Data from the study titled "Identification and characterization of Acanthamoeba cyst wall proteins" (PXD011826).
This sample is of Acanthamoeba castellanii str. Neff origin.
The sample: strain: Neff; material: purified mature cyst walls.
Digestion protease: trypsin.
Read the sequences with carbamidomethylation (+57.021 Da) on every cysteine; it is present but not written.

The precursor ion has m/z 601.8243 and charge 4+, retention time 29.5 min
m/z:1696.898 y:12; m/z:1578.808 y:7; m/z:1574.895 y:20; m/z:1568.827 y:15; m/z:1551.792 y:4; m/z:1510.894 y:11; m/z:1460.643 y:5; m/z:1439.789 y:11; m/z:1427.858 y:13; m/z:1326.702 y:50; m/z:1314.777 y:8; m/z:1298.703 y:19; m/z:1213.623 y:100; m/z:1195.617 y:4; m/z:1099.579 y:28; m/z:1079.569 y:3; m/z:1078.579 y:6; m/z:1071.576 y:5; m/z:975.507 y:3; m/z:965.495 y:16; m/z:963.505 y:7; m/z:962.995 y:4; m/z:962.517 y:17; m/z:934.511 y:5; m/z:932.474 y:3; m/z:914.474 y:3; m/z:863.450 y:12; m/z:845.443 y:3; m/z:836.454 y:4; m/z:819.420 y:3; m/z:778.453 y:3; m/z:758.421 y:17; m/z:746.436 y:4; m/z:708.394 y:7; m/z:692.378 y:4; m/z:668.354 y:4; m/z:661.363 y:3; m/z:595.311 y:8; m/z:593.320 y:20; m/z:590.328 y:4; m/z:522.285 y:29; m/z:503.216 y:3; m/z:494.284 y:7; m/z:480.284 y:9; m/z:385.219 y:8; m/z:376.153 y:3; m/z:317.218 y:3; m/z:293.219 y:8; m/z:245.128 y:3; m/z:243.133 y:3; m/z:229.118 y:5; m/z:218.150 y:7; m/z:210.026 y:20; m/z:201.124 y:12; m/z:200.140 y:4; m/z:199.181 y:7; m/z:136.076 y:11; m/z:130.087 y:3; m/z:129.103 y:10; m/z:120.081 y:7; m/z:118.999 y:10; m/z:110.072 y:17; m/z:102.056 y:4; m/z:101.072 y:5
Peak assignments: [(101.07, "Q immonium"), (102.06, "E immonium"), (110.07, "H immonium"), (129.10, "y1-H2O"), (130.09, "y1-NH3"), (136.08, "Y immonium"), (200.14, "y2-H2O"), (201.12, "y2-NH3"), (218.15, "y2"), (229.12, "internal ID"), (243.13, "internal IE"), (317.22, "y3"), (385.22, "b3"), (480.28, "y4"), (494.28, "a4"), (522.29, "b4"), (593.32, "b5"), (595.31, "y5"), (692.38, "b6"), (708.39, "y6"), (819.42, "y7-NH3"), (836.45, "y7"), (845.44, "b8-H2O"), (863.45, "b8"), (962.52, "b9"), (963.00, "b17 2+"), (963.51, "b17 2+ isotope"), (965.50, "y8"), (1071.58, "a10"), (1078.58, "y9"), (1099.58, "b10"), (1195.62, "b11-H2O"), (1213.62, "b11"), (1298.70, "a12"), (1326.70, "b12"), (1439.79, "b13"), (1551.79, "b14-NH3"), (1568.83, "b14"), (1696.90, "b15")]
Potential peptides:
1. RIDHAVGNVHNLIEQIDYVAK [0.99]
Modified residues: none; Calculated monoisotopic mass: 2403.2659 Da; Backbone bonds with an ion: 16 of 20; Source protein: 4-hydroxyphenylpyruvate dioxygenase (ACA1_290240, L8HJ93); Protein positions: 203-223; Precursor neutral mass: 2403.268 Da